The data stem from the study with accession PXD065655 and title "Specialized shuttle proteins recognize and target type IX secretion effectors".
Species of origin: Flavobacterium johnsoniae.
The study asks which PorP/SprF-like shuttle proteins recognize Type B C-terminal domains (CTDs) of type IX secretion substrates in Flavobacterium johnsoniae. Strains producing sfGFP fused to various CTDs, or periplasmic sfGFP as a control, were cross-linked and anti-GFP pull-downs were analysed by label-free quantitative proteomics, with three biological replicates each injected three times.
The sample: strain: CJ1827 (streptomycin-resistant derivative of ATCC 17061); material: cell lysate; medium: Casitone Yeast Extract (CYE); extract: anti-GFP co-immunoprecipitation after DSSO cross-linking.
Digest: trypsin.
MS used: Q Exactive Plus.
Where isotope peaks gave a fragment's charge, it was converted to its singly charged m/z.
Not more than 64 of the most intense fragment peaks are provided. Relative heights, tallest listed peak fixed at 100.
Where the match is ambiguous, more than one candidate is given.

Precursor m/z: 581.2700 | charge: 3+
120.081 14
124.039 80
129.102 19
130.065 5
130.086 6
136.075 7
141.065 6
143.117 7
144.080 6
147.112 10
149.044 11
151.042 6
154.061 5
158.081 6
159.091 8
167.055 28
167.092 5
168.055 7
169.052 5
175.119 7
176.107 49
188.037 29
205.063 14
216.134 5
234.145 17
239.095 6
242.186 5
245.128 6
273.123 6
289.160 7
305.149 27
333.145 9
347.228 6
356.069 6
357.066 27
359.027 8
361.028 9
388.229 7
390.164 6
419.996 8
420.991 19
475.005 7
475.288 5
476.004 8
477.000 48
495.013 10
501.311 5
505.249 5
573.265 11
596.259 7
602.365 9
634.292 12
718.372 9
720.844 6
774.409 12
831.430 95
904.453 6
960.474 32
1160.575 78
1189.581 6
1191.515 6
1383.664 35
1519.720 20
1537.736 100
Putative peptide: GM[+15.9949]PGH[+57.0215]GVEWNEQISK
Confidence in the match: low
Competing matches: GM[+15.9949]PGHGVE[+57.0215]WNEQISK (very low)
Explained peaks (top candidate):
y1: 147.112
y2: 234.145
y3: 347.228
y4: 475.288
y6: 718.372
y7: 904.453
y10: 1189.581
y11: 1383.664
y12^2: 720.844
y13: 1537.736
b2: 205.063
y1-18: 129.102
y1-17: 130.086
y2-18: 216.134
y13-18: 1519.720
b2-64: 141.065
int PGH[+57.0215]GV: 505.249
int PGH[+57.0215]GVE: 634.292
immonium W: 159.091